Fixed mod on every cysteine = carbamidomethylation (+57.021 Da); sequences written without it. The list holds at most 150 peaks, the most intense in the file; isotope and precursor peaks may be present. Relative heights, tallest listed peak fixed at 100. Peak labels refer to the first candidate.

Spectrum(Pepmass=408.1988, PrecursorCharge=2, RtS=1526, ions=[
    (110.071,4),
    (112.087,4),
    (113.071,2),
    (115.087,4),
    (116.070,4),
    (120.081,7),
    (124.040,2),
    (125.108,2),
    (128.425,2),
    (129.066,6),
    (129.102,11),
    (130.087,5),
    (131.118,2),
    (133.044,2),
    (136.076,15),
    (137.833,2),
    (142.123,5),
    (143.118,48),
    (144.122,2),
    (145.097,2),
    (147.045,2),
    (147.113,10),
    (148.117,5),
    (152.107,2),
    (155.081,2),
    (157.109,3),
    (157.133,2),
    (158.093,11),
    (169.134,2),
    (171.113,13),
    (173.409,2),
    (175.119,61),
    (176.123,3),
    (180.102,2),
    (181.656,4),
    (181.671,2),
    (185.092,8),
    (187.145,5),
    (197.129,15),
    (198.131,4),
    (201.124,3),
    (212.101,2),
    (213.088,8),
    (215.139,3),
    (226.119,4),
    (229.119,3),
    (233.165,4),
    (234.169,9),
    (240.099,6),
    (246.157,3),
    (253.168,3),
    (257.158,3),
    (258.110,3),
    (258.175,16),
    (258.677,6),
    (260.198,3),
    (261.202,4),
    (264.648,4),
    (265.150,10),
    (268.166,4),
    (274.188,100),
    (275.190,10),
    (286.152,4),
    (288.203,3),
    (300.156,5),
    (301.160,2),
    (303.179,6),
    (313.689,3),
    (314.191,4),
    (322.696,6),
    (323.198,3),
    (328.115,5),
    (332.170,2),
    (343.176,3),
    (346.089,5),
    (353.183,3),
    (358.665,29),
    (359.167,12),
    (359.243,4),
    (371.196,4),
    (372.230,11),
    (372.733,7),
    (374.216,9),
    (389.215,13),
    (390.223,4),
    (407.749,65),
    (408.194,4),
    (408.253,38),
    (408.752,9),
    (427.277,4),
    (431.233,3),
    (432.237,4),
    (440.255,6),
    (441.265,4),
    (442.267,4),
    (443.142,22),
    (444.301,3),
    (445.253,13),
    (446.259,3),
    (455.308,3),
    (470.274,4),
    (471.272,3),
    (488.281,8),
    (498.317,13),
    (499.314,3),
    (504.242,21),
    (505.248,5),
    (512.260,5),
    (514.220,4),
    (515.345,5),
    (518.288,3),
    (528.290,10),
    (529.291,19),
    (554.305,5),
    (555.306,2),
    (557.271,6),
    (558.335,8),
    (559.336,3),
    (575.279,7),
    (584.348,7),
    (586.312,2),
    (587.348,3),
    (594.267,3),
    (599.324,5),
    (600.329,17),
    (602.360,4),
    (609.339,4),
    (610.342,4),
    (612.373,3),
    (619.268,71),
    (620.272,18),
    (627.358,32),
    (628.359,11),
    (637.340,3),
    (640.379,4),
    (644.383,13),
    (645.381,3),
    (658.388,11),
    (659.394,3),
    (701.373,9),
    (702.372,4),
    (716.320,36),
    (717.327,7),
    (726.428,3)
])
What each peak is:
y1 +R	175.119
y2 +V	274.188
y3 +D	389.215
y4 +D	504.242
y5 +D	619.268
y6 +P	716.320
y6++	358.665
b2 +VP	197.129
y1-H2O	157.109
y1-NH3	158.093
y2-NH3	257.158
a2	169.134
internal PDD	328.115
internal DDD	346.089
internal PDDD	443.142
immonium R-NH3	112.087
y1 isotope	176.123
b2 isotope	198.131
y2 isotope	275.190
y6++ isotope	359.167
y4 isotope	505.248
y5 isotope	620.272
y6 isotope	717.327
Best candidate: VPDDDVR
Confidence in the match: 99%
Modified residues: none
Calculated mass: 814.3821 Da
Intensity explained: 37%
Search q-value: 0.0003
Protein match: Possible epoxide hydrolase EphF (Epoxide hydratase) (Arene-oxide hydratase) (ephF, P96811)
Protein positions: 188-194
Protein's organism: Mycobacterium tuberculosis
Residues whose order the peaks leave open: none

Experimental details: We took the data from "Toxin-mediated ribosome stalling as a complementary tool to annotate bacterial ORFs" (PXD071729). Species sampled: Mycobacterium tuberculosis H37Rv. Proteolysis: trypsin. Acquired on Orbitrap Eclipse.